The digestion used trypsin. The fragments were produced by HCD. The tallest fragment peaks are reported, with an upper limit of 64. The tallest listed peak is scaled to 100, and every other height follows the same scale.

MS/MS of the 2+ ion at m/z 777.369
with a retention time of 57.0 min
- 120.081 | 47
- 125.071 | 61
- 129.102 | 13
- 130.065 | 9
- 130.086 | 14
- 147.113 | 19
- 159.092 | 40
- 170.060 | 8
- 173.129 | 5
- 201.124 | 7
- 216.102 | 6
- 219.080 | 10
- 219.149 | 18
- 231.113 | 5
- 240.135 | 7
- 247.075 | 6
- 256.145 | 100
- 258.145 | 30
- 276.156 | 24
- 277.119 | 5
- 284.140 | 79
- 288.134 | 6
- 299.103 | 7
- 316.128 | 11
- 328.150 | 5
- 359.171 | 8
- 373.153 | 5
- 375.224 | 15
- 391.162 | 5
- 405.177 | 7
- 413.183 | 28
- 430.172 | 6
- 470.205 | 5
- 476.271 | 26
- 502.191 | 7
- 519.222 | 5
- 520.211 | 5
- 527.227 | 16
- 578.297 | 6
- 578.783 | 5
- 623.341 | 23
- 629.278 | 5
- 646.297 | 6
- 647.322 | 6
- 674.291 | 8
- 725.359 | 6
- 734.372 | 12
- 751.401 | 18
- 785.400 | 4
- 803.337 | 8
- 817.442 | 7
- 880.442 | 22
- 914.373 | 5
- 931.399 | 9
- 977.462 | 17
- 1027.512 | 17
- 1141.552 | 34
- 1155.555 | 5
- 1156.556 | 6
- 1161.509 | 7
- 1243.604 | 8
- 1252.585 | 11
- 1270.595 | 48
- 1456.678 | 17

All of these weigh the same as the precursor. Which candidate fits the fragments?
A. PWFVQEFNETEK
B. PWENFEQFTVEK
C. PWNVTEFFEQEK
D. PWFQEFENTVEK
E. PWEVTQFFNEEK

Answer: B

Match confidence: 99%
Ion assignments: 120.081: immonium F | 129.102: y1-H2O | 130.086: y1-NH3 | 147.113: y1 | 159.092: immonium W | 173.129: TV-CO internal | 201.124: TV internal | 256.145: a2 | 258.145: y2-H2O | 276.156: y2 | 277.119: FE internal | 284.140: b2 | 288.134: WE-CO internal | 316.128: WE internal | 373.153: ENF-H2O internal | 375.224: y3 | 391.162: ENF internal | 405.177: FEQ internal | 413.183: b3 | 430.172: WEN internal | 476.271: y4 | 519.222: NFEQ internal | 527.227: b4 | 623.341: y5 | 646.297: a5 | 674.291: b5 | 734.372: y6-NH3 | 751.401: y6 | 803.337: b6 | 880.442: y7 | 914.373: b7-NH3 | 931.399: b7 | 1027.512: y8 | 1141.552: y9 | 1161.509: b9-H2O | 1252.585: y10-H2O | 1270.595: y10 | 1456.678: y11